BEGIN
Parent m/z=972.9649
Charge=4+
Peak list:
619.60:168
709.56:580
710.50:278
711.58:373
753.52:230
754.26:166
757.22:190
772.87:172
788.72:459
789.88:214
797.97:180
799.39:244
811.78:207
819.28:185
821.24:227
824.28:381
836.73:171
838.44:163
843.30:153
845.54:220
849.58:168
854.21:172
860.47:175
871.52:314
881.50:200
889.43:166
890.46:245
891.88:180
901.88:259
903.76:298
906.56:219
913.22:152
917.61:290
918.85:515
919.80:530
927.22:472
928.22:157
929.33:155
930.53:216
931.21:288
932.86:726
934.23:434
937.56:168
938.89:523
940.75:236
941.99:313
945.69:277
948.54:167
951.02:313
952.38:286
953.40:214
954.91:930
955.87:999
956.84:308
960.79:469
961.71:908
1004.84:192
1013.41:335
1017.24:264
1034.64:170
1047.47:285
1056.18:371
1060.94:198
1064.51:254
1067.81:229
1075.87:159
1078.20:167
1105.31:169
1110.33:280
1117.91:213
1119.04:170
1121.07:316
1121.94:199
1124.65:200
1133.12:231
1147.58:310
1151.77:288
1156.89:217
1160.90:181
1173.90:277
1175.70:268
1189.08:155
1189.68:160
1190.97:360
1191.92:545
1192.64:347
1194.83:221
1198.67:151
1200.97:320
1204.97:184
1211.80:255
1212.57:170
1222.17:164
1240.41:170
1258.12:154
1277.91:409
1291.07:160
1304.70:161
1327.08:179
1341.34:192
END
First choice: MTPQPGVPAEEAGAAVAAESSTGTWTTVWTDGLTNLDR picked at isotope +1 (prob. 0.35); or none of these (prob. 0.65)
Precursor neutral mass: 3887.830 Da (M+1 peak)
What each peak is: b(7) 711.58 | y(7) 788.72 | y(7) iso1 789.88 | y(8) 903.76 | y(16)++ 918.85 | y(9) 1004.84 | y(10) 1190.97 | y(22)++ 1191.92

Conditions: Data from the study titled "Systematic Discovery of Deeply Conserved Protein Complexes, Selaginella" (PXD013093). The sample was sourced from Selaginella moellendorffii. Experimental condition: run type: fraction series; material: green tissue; extract: native protein extract, size exclusion chromatography; fraction: SEC fraction 12. The protease used was trypsin. The instrument used was Orbitrap Fusion Lumos. Fragments were measured at unit resolution, so match them within 0.5 m/z.